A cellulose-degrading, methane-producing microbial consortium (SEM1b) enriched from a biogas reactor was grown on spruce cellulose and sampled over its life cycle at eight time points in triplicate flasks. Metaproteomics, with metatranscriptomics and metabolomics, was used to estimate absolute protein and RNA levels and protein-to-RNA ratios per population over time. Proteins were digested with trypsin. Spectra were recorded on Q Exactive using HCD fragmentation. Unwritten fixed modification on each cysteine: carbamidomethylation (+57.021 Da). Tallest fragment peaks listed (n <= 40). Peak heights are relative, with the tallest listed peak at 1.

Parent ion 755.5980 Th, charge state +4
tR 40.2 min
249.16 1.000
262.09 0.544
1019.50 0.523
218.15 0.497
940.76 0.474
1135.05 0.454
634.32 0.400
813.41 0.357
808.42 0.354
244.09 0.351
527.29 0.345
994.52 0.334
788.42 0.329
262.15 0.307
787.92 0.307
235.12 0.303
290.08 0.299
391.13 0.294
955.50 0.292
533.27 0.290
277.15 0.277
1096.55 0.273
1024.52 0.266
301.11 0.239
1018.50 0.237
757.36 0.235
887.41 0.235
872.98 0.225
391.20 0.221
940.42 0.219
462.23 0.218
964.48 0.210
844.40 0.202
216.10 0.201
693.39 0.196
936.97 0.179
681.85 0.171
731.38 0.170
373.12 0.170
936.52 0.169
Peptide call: VTCETCPHYFVLTDEACKDFNTLAK
Assignment confidence: 90%
Precursor error: +2.2 ppm
Explained intensity: 27%
Bonds covered: 7 of 24
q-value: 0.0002
Source protein: Dihydroorotase (pyrC, A3DE07)
Protein positions: 250-274
Protein's organism: Acetivibrio thermocellus
Observed mass: 3018.363 Da
Order not fixed by the main ion series: V1-T2, C3-C6, P7-A16, F20-L23, A24-K25
Fragment matches:
- y(2), 218.15
- y(6), 693.39
- y(7), 808.42
- y(8), 936.52
- y(9), 1096.55
- y(19)++, 1135.05
- y(23)+++, 940.42
- int TCE-H2O, 373.12
- int TCE, 391.13
- int KDF, 391.20
- y(23)+++ iso1, 940.76